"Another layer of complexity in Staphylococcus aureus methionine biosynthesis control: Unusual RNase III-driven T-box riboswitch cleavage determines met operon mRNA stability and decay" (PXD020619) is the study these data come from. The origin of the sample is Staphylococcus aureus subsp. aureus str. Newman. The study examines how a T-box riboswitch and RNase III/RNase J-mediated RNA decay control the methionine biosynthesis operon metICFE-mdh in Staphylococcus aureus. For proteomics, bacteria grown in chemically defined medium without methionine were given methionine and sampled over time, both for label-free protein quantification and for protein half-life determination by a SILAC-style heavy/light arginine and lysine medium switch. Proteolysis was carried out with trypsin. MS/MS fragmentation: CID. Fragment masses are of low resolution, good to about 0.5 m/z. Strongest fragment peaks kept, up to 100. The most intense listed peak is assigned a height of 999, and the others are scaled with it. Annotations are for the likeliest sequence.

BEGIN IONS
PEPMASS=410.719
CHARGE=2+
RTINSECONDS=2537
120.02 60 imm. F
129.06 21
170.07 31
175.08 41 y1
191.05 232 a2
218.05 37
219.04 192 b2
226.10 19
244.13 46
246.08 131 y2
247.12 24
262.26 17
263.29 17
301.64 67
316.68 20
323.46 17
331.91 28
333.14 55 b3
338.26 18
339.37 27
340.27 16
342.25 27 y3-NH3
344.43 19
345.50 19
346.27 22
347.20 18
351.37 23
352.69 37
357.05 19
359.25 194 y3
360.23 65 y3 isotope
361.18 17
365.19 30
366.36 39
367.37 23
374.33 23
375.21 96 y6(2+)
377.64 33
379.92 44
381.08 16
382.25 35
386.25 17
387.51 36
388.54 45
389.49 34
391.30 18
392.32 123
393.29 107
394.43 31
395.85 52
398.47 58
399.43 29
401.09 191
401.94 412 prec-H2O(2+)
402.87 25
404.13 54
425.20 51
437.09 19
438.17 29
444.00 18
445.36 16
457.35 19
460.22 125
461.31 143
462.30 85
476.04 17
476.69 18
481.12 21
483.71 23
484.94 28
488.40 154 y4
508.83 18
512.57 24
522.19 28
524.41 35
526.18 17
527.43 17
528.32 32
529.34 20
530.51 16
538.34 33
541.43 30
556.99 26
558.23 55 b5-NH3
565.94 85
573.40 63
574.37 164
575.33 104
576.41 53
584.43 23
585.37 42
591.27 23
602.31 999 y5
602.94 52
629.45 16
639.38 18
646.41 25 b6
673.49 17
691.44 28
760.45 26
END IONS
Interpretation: AFNEIAR
Posterior probability: 99%
Other candidates: -
Modifications: none; Elemental formula: C36H57N11O11; Calculated monoisotopic mass: 819.4239 Da; Matched intensity: 46%; Bond coverage: 6 of 6; Protein: Uncharacterized protein (NWMN_0011, A0A0H3KD65); Protein's organism: Staphylococcus aureus; Order taken from the database: none